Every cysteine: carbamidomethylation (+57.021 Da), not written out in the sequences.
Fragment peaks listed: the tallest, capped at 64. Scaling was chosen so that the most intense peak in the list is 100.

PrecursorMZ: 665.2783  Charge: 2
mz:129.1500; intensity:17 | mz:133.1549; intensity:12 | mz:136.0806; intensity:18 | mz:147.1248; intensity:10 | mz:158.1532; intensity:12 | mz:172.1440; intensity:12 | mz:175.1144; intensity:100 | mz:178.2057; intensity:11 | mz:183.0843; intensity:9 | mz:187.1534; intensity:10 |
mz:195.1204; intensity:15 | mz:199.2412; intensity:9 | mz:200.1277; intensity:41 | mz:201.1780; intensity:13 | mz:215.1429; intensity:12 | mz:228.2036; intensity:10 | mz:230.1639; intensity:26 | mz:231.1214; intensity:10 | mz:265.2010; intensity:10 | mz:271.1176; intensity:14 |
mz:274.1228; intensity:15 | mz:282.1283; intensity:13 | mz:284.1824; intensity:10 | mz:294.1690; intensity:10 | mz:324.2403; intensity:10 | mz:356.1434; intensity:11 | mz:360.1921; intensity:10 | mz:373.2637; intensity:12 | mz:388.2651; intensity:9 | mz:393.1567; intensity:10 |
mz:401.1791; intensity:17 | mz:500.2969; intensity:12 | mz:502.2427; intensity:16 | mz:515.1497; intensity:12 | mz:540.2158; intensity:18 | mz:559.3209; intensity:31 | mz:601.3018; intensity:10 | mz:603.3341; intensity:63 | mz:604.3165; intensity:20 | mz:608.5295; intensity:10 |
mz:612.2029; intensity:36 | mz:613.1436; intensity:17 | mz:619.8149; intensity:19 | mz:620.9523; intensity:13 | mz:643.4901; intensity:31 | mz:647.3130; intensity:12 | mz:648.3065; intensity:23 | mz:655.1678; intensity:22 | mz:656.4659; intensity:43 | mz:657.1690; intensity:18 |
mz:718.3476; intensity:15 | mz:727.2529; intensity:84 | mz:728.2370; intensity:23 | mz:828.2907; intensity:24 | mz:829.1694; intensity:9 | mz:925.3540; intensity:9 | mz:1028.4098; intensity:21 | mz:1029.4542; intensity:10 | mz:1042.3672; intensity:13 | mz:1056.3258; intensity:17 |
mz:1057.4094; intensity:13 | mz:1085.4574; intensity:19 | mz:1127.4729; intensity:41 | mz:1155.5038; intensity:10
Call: NLCSDDTPMVR + a sodium ion in place of a proton (+21.982 Da) (site open), probability 90%
Source protein: Serine/threonine-protein phosphatase 2A 65 kDa regulatory subunit A alpha isoform (PPP2R1A, P30153)
Location: 172-182
Neutral mass: 1328.542 Da
Interpreted peaks: 175.1144 = y1 | 603.3341 = y5 | 612.2029 = b5 | 718.3476 = y6 | 727.2529 = b6 | 828.2907 = b7 | 925.3540 = b8

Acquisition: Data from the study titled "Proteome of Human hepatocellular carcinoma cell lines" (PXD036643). Sample organism: Homo sapiens. Sample details: run type: fraction series; strain: HCCLM3; material: cultured cells; health: hepatocellular carcinoma; medium: DMEM with 10% fetal bovine serum; extract: whole-cell lysate tryptic peptides, high-pH reversed-phase fractionated; fraction: 1. Digestion protease: trypsin. The measurements used Q Exactive HF as the mass spectrometer and HCD for fragmentation.